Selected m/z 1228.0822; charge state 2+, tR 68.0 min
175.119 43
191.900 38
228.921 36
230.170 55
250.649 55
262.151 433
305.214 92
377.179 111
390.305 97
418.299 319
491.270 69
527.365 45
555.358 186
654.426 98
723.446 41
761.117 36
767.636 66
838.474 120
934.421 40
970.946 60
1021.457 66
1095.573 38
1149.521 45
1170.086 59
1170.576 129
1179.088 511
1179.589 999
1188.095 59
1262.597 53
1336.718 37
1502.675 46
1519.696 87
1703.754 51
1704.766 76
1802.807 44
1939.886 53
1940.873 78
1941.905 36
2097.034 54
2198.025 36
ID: [TMTpro]-IHVS[Phospho]DQELQSANASVDDSR - near certain
Formula: C91[13C]7H161N28[15N]2O41P | Monoisotopic mass: 2454.1349 Da | Mass error: +6.1 ppm | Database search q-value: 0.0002 | From protein: Ubiquitin-like modifier-activating enzyme 1 (Uba1, Q02053) | Measured neutral mass: 2454.150 Da | Order taken from the database: S4-D5, Q6-E7, A11-D16
Peak labels: p-98^2 iso1 1179.589; p-98^2 1179.088; y2 262.151; b1 418.299; b2 555.358; b5-98 838.474; y3 377.179; b3 654.426; a1 390.305; whole tag 305.214; y14 1519.696; y16-98 iso1 1704.766; y10 1021.457; y12 1262.597; y18-98 1939.886; y16-98 1703.754; y14-17 1502.675; a2 527.365; y11 1149.521; y17-98 1802.807; y1 175.119; b4-98 723.446; y9 934.421; b7-98 1095.573; b9-98 1336.718

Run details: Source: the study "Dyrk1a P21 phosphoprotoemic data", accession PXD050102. The biological source of the sample is Mus musculus. Sample details: material: whole brain; time: postnatal day 21; extract: phosphopeptide immunoaffinity enrichment. The enzyme used for digestion was trypsin. Recorded with HCD fragmentation (instrument: Orbitrap Fusion).